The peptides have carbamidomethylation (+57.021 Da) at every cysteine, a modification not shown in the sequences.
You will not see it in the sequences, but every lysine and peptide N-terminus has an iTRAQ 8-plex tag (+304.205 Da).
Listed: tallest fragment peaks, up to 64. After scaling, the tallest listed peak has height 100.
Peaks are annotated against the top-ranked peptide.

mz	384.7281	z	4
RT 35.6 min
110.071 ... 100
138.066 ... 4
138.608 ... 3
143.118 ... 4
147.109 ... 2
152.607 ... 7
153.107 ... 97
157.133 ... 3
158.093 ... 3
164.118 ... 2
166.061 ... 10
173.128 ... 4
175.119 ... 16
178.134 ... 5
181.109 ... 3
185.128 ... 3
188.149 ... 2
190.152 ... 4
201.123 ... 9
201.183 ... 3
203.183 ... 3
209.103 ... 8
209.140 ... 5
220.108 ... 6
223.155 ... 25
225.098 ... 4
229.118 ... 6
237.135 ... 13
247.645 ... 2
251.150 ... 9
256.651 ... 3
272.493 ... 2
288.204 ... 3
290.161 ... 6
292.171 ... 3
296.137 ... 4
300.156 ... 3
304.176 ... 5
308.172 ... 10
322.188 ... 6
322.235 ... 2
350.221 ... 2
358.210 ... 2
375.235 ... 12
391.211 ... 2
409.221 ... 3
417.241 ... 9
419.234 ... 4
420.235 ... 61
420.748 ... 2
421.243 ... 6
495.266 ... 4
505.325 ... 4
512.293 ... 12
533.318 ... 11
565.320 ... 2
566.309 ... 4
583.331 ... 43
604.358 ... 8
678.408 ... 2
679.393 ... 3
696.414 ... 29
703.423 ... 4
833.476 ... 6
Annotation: 110.071 H immonium, 157.133 int. LA-CO, 158.093 y1-NH3, 173.128 int. SL-CO, 175.119 y1, 181.109 int. AH-CO, 185.128 int. LA, 201.123 int. SL, 209.103 int. AH, 209.140 int. VH-CO, 223.155 int. HI-CO, 225.098 int. HS, 237.135 int. VH, 247.645 y4-H2O^2+, 251.150 int. HI, 256.651 y4^2+, 288.204 y2, 292.171 y5^2+, 296.137 int. AHS, 308.172 int. AVH, 322.188 int. HIA, 350.221 int. VHI, 358.210 y3-NH3, 375.235 y3, 409.221 int. IAHS, 417.241 y7^2+, 420.235 b1, 420.748 b5^2+, 495.266 y4-NH3, 505.325 a2, 512.293 y4, 533.318 b2, 565.320 y5-H2O, 566.309 y5-NH3, 583.331 y5, 604.358 b3, 678.408 y6-H2O, 679.393 y6-NH3, 696.414 y6, 703.423 b4, 833.476 y7
Shortlist: {"DLAVHIAHSLR": "99%"}
Molecular formula: C61[13C]7H114N21[15N]O18 | Error: -3.5 ppm | Neutral mass: 1534.883 Da | Order not shown by the fragments: none

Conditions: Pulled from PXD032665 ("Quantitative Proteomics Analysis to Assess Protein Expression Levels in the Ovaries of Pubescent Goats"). Species of origin: Capra hircus. Recorded for this sample: strain: Anhui white goat; material: ovary; itraq mix: prepubertal and pubertal ovaries. The digestion used trypsin. Acquisition was done on Q Exactive HF.